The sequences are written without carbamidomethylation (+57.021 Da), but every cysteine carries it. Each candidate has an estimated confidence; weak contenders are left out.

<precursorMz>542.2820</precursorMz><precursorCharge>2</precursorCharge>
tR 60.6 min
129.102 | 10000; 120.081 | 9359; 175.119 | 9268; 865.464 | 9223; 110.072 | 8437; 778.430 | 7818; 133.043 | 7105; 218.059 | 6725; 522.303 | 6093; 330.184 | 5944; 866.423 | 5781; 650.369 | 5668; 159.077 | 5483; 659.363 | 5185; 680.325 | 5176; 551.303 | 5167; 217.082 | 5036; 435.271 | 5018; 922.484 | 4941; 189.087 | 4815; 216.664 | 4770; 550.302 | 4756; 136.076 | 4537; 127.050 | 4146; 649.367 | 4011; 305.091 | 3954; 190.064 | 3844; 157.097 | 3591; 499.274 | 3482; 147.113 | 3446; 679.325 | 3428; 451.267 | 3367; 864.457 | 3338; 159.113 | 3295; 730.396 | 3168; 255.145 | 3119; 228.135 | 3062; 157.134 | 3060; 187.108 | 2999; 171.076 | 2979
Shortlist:
1. [Gln->pyro-Glu]-QELAHALYR	secure
Mods: cyclisation to pyroglutamate on the N-terminus; Monoisotopic mass: 1082.5509 Da; Cleavages seen: 5 of 8; Source protein: Pre-mRNA-processing factor 19 (A0A0F7SNN8); Position in protein: 101-109; Order taken from the database: Q1-L3, L7-Y8
Peaks accounted for: imm(H) = 110.072, imm(Y) = 136.076, y1 = 175.119, y5^2 = 330.184, y3 = 451.267, y4 = 522.303, y5 = 659.363, y6 = 730.396
Likely co-fragmented peptide: CGSGAVDLFR, 2+, precursor 541.26. Ions: b2 = 218.059, b3 = 305.091, y3 = 435.271, y4 = 550.302, y5 = 649.367, y8 = 864.457

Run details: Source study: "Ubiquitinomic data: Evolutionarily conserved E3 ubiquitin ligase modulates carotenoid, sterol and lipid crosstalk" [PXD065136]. The sample derives from Phaffia rhodozyma. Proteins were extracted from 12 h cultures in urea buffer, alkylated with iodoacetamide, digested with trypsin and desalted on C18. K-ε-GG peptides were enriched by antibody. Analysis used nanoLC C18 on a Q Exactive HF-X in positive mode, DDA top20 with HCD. Conditions of this sample: strain: CBS 6938; genotype: wild type; material: cells; time: 12 h culture; extract: K-ε-GG ubiquitin remnant peptide enrichment. The proteins had been digested by trypsin. Peptides were fragmented with HCD and the spectra were recorded on Q Exactive HF-X.